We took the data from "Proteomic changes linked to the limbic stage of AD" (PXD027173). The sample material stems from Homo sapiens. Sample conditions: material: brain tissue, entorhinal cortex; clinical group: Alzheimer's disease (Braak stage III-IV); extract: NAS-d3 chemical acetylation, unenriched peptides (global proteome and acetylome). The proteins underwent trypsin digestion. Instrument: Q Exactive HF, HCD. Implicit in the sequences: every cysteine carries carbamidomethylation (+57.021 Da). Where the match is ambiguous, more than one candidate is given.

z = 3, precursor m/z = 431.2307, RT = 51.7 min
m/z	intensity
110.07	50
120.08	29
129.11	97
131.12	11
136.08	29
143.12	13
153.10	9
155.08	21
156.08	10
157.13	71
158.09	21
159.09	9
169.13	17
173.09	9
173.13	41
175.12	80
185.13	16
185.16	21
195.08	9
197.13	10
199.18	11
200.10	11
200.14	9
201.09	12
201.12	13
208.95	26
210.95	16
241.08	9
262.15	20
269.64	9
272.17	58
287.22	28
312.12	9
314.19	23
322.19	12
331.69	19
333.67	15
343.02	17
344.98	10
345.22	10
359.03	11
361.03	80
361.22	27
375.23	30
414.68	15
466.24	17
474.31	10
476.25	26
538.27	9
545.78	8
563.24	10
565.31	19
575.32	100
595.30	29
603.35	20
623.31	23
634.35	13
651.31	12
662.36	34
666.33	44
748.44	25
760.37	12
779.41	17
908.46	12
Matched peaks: 175.12 [y1 +R], 272.17 [y2 +P], 538.27 [y4 +HE], 269.64 [y4(2+)], 595.30 [y5 +G], 666.33 [y6 +A], 333.67 [y6(2+)], 779.41 [y7 +I], 908.46 [y8 +E], 185.13 [b2 +AL], 158.09 [y1-NH3], 157.13 [a2], 110.07 [immonium H]
Candidate: ALQAEIAGHEPR
How sure: 0.99
Chemical formula: C55H90N18O18
Explained intensity: 28%
Cleavages seen: 8 of 11
Protein: Spectrin alpha chain, non-erythrocytic 1 (SPTAN1, Q13813)
Protein's organism: Homo sapiens
Measured neutral mass: 1290.670 Da